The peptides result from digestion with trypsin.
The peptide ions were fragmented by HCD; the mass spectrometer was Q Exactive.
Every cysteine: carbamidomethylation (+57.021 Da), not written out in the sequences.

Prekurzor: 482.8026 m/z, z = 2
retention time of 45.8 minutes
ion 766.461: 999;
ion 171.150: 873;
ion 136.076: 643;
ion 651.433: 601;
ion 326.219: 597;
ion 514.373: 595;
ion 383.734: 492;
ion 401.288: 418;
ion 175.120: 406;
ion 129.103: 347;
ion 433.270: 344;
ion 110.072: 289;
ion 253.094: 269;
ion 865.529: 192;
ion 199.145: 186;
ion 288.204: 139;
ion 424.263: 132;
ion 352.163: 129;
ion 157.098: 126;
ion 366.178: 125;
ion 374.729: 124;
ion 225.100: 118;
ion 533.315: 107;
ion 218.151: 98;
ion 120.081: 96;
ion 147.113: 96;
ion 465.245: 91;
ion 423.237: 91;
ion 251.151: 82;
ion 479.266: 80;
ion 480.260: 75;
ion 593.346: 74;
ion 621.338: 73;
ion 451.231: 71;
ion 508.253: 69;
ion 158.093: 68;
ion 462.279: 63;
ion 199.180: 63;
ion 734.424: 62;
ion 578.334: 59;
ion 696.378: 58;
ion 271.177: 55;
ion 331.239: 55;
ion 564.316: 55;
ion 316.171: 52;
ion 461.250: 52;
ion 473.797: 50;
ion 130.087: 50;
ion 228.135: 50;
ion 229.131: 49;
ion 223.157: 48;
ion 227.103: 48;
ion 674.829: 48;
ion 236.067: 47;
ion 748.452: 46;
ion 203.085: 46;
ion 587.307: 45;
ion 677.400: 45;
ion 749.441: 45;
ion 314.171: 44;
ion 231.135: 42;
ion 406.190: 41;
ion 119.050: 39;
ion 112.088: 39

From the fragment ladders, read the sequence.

Precursor m/z 482.8026, charge 2+, neutral mass 963.591 Da.

In the y series, reading runs from the C-terminus and begins at water plus a proton (19.018):
y1 175.120: +156.102 = R
y2 288.204: +113.084 = L/I
y3 401.288: +113.084 = L/I
y4 514.373: +113.085 = L/I
y5 651.433: +137.060 = H
y6 766.461: +115.028 = D
y7 865.529: +99.068 = V
From the last y ion to the whole peptide (MH+): 99.07 = V

b ions in order from the N-terminus, measured from a proton (1.007):
b2 199.145: +198.138 = tentatively V + V
b3 314.171: +115.026 = D
b4 451.231: +137.060 = H
b5 564.316: +113.085 = L/I
b6 677.400: +113.084 = L/I
From: last b ion; to: whole peptide (MH+ - H2O); difference: 269.19 = perhaps L/I + R (order unknown)

The assignment is VVDHLLLR, and calculation gives its mass as 963.587 Da. These steps cannot tell L from I.

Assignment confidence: 99%
Ion assignments: y6 766.461 | a2 171.150 | y5 651.433 | y5++ 326.219 | y4 514.373 | y6++ 383.734 | y3 401.288 | y1 175.120 | y7++ 433.270 | imm. H 110.072 | internal DH 253.094 | y7 865.529 | b2 199.145 | y2 288.204 | y7-H2O++ 424.263 | internal VDH 352.163 | internal DHL 366.178 | y6-H2O++ 374.729 | internal DH-CO 225.100 | internal VDHL 465.245 | a4 423.237 | internal HL 251.151 | internal DHLL 479.266 | b4 451.231 | y1-NH3 158.093 | y2-NH3 271.177 | b5 564.316 | parent-H2O++ 473.797 | internal HL-CO 223.157 | y6-H2O 748.452 | b6 677.400 | b3 314.171 | imm. R-NH3 112.088